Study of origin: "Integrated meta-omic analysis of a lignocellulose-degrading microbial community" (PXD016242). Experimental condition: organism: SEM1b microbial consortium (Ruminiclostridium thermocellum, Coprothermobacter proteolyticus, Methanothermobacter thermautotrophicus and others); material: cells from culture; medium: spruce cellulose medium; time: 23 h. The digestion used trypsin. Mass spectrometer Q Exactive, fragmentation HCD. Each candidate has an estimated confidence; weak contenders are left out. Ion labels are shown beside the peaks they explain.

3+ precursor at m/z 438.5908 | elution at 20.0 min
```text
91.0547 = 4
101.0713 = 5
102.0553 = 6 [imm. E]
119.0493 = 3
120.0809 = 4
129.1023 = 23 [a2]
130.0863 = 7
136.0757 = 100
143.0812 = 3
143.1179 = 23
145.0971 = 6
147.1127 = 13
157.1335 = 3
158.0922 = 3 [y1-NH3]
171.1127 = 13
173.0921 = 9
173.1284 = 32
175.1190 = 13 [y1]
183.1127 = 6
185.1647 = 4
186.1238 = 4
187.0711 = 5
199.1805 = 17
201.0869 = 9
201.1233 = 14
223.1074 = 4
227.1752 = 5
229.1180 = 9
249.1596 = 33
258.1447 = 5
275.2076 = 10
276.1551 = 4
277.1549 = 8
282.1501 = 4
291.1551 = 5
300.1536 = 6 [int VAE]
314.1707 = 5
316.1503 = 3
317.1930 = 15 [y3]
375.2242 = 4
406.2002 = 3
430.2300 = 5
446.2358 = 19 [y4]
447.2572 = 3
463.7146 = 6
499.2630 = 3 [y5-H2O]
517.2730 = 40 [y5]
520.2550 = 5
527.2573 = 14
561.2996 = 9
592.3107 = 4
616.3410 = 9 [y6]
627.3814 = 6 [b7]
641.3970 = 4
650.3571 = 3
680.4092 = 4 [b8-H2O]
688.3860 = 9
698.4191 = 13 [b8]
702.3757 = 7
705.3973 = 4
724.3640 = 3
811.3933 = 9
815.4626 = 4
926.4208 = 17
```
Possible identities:
1) VGKTVAAAVAEAAR - 0.90
Calculated monoisotopic mass: 1312.7463 Da | Share of listed intensity explained: 25% | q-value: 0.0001 | Protein's organism: Acetivibrio thermocellus